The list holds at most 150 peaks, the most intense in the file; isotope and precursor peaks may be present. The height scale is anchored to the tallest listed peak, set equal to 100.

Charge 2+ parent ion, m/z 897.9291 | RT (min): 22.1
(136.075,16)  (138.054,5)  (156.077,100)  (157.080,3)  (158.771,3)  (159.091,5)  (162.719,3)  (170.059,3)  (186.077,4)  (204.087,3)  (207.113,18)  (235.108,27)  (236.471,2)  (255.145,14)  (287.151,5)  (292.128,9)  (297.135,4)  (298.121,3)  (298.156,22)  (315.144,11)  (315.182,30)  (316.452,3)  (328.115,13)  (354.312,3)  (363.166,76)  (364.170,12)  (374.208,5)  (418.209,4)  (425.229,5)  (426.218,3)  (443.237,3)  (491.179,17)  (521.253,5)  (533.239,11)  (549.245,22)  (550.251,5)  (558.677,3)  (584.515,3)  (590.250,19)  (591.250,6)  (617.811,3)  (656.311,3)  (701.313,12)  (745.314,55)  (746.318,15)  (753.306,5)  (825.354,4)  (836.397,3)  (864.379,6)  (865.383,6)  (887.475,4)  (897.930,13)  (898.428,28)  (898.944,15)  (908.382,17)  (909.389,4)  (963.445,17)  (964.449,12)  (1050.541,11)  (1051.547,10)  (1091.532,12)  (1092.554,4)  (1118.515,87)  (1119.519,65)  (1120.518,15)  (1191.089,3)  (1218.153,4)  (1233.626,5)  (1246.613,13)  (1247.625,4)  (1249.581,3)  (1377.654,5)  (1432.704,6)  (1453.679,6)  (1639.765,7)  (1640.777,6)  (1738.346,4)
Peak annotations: 156.077 -> y1 +H, 255.145 -> y2 +V, 418.209 -> y3 +Y, 533.239 -> y4 +D, 745.314 -> y6 +PD, 908.382 -> y7 +Y, 1118.515 -> y9 +PL, 1246.613 -> y10 +K, 235.108 -> b2 +AY, 363.166 -> b3 +Q, 549.245 -> b4 +W, 887.475 -> b7 +KPL, 1050.541 -> b8 +Y, 1377.654 -> b11 +PDD, 1639.765 -> b13 +YV, 207.113 -> a2, 521.253 -> a4, 897.930 -> prec++, 287.151 -> internal-QW-CO, 292.128 -> internal-YQ, 315.144 -> internal-QW, 315.182 -> internal-WK, 328.115 -> internal-PDD, 374.208 -> internal-PLY, 443.237 -> internal-QWK, 491.179 -> internal-YPDD, 590.250 -> internal-PDDYV, 701.313 -> internal-PLYPDD, 136.075 -> Imm-Y, 159.091 -> Imm-W, 157.080 -> y1 M+1, 364.170 -> b3 M+1, 550.251 -> b4 M+1, 591.250 -> internal-PDDYV M+1, 746.318 -> y6 M+1, 898.428 -> prec++ M+1, 909.389 -> y7 M+1, 1051.547 -> b8 M+1, 1119.519 -> y9 M+1, 1120.518 -> y9 M+2, 1247.625 -> y10 M+1, 1640.777 -> b13 M+1
Proposed sequence: AYQWKPLYPDDYVH - firm
PTMs: none; Elemental formula: C87H115N19O23; Intensity explained: 81%; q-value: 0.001; Precursor neutral mass: 1793.844 Da

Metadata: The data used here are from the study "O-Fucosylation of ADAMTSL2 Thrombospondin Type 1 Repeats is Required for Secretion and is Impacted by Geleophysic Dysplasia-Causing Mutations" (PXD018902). The biological material was derived from Mus musculus. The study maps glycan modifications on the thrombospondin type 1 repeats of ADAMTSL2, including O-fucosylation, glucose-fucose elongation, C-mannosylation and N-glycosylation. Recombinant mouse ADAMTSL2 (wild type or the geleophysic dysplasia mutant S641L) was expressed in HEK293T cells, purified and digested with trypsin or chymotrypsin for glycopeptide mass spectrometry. Conditions of this sample: strain: HEK293T (expression host); material: purified recombinant ADAMTSL2-Myc-6xHis protein. The proteins had been digested by trypsin. Instrument: Q Exactive (fragmentation by HCD).